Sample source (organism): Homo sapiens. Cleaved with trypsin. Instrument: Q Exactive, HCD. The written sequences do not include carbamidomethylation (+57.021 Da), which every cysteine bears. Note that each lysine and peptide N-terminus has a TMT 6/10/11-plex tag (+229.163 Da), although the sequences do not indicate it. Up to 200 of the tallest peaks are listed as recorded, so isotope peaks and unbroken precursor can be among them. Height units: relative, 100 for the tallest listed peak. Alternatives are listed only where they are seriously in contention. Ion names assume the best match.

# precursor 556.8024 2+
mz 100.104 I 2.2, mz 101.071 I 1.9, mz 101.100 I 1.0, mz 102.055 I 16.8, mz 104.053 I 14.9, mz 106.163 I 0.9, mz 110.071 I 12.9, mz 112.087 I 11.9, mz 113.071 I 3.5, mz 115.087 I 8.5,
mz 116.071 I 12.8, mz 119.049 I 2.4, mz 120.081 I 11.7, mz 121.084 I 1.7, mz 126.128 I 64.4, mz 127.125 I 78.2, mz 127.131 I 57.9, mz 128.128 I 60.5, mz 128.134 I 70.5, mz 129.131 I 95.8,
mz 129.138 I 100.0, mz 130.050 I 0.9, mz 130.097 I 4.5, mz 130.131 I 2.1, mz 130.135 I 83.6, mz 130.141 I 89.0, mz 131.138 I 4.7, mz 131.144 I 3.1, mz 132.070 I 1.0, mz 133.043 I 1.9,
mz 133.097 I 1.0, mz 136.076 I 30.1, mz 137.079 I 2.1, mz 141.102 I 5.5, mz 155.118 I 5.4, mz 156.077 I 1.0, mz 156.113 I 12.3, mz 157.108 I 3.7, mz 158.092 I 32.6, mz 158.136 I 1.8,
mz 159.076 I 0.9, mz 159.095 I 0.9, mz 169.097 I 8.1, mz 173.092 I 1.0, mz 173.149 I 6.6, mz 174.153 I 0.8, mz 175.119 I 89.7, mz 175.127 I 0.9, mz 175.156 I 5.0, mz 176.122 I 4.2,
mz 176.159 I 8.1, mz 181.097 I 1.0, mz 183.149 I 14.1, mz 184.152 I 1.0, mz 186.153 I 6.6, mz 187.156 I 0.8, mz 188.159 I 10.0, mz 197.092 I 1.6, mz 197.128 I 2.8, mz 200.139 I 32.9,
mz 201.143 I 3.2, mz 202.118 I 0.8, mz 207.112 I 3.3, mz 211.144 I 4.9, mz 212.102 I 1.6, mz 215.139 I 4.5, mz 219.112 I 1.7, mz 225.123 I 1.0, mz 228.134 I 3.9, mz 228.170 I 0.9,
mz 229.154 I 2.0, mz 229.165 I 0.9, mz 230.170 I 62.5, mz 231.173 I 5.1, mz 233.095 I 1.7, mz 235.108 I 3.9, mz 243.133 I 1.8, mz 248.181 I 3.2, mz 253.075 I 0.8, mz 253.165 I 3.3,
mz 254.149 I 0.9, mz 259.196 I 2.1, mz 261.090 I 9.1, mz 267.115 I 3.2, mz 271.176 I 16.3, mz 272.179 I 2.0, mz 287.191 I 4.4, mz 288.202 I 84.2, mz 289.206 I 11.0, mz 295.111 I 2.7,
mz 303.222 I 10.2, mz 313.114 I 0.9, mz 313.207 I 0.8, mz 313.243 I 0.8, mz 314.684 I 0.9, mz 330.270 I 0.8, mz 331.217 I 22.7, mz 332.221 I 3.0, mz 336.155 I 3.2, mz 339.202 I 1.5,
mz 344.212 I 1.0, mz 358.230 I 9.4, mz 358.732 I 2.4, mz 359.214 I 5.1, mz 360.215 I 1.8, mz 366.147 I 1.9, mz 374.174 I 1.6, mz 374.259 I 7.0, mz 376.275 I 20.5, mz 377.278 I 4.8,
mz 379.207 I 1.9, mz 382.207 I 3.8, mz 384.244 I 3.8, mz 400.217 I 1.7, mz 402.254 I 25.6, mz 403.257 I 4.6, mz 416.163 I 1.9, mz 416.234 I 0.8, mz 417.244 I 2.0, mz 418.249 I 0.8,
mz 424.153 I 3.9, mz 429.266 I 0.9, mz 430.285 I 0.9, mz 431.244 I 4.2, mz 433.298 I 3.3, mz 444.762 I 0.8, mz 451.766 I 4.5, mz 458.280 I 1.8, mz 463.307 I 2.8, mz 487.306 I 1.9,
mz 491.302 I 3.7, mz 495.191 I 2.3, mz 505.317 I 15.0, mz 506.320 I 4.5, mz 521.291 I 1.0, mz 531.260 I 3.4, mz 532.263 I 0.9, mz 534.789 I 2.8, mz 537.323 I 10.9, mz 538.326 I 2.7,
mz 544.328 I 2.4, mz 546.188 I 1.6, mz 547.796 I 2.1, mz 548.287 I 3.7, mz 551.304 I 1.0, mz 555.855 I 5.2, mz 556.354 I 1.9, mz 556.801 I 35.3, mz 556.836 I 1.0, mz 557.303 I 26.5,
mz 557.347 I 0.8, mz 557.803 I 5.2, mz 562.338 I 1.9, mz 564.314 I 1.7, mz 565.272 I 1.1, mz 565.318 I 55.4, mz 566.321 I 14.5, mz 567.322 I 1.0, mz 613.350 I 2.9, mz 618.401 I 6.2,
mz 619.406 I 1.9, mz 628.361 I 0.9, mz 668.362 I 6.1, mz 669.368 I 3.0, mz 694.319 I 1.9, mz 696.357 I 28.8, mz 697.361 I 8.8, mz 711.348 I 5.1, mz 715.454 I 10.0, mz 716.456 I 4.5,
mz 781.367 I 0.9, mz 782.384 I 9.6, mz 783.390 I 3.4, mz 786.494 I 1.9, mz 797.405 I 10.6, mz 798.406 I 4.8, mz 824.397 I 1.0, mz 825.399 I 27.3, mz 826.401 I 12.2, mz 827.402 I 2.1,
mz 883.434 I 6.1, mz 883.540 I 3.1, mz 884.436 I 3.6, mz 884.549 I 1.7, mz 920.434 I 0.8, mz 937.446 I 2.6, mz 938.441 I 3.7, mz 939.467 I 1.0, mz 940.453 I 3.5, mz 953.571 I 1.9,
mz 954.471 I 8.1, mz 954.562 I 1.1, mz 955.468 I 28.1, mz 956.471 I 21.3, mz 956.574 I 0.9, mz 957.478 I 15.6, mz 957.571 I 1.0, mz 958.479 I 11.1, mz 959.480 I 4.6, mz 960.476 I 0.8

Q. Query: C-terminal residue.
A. Arginine, symbol R.

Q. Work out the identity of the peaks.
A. 102.055 immonium E, 104.053 immonium M, 112.087 immonium R-NH3, 126.128 tag reporter, 127.125 tag reporter, 127.131 tag reporter, 128.128 tag reporter, 128.134 tag reporter, 129.131 tag reporter, 129.138 tag reporter, 130.131 tag reporter, 130.135 tag reporter, 130.141 tag reporter, 131.138 tag reporter, 131.144 tag reporter, 136.076 immonium Y, 137.079 immonium Y isotope, 157.108 y1-H2O, 158.092 y1-NH3, 159.095 y1-NH3 isotope, 175.119 y1, 176.122 y1 isotope, 207.112 int AY-CO, 215.139 int EL-CO, 225.123 int EL-H2O, 230.170 intact tag, 231.173 intact tag isotope, 233.095 int ME-CO, 235.108 int AY, 243.133 int EL, 261.090 int ME, 267.115 int YM-CO, 271.176 y2-NH3, 272.179 y2-NH3 isotope, 288.202 y2, 289.206 y2 isotope, 295.111 int YM, 303.222 a1, 331.217 b1, 332.221 b1 isotope, 366.147 int AYM, 374.174 int MEL, 374.259 a2, 384.244 b2-H2O, 400.217 y3-NH3, 402.254 b2, 403.257 b2 isotope, 417.244 y3, 418.249 y3 isotope, 424.153 int YME, 495.191 int AYME, 531.260 y4-NH3, 532.263 y4-NH3 isotope, 537.323 a3, 538.326 a3 isotope, 547.796 precursor-H2O^2, 548.287 y4, 556.801 precursor^2, 557.303 precursor^2 isotope, 557.803 precursor^2 2nd isotope, 565.318 b3, 566.321 b3 isotope, 567.322 b3 2nd isotope, 668.362 a4, 669.368 a4 isotope, 694.319 y5-NH3, 696.357 b4, 697.361 b4 isotope, 711.348 y5, 782.384 y6, 783.390 y6 isotope, 797.405 a5, 798.406 a5 isotope, 825.399 b5, 826.401 b5 isotope, 827.402 b5 2nd isotope

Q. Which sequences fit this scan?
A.
  TAYMELR | very high, 99%

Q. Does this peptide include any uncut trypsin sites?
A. None were missed.

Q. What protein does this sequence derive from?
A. Immunoglobulin heavy variable 1-18 (IGHV1-18, A0A0C4DH31), residues 97 to 103.

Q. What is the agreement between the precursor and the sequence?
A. The m/z should be 556.8022 in theory, so the error is +0.3 ppm.

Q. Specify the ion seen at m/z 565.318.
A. m/z 565.318 is b3: the first 3 residues (TAY), charge 1+.